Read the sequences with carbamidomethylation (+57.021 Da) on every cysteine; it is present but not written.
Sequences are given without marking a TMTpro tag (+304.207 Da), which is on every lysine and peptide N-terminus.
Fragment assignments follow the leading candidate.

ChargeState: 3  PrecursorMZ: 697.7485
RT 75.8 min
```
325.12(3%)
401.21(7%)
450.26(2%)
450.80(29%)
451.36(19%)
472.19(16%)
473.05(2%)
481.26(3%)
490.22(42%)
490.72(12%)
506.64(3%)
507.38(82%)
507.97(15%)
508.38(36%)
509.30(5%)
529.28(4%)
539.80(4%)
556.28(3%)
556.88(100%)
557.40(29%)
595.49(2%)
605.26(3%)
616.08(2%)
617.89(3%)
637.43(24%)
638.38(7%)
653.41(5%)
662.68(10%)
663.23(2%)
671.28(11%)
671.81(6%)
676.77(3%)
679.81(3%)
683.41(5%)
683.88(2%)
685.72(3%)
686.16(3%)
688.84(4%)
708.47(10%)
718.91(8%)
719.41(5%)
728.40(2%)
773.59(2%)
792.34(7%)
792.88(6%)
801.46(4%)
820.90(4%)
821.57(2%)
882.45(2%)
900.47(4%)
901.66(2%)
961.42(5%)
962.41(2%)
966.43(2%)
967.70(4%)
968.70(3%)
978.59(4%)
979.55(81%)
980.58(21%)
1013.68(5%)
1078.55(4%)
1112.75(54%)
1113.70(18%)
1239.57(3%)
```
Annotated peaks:
451.36	y1 +K
508.38	y2 +G
637.43	y3 +E
708.47	y4 +A
882.45	y6 +SS
979.55	y7 +P
490.22	y7²⁺
1078.55	y8 +V
539.80	y8²⁺
801.46	b6
450.80	b7²⁺ +V
1013.68	b8 +L
507.38	b8²⁺
1112.75	b9 +V
556.88	b9²⁺
509.30	y2 iso1
638.38	y3 iso1
980.58	y7 iso1
1113.70	b9 iso1
Putative peptide: AVSPAAVLVPSSAEGK
Confidence: almost certain, 99%
Calculated mass: 2090.2233 Da | Mass error: +0.2 ppm | Explained intensity: 70% | Cleavages seen: 9 of 15 | From protein: Electron transfer flavoprotein, alpha subunit (KY5_0896c, A0A291Q368) | Position in protein: 82-97 | Protein's organism: Streptomyces formicae

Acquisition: The sample is from Streptomyces formicae. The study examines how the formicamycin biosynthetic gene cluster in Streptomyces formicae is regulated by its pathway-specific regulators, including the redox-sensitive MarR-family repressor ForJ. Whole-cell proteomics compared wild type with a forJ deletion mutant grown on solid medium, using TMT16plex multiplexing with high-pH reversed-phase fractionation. Conditions of this sample: material: whole-cell biomass; medium: SFM agar; time: 5 days growth. Enzyme used for proteolysis: trypsin. Run on Orbitrap Eclipse, fragmented with CID. Fragment m/z values are accurate only to about 0.5.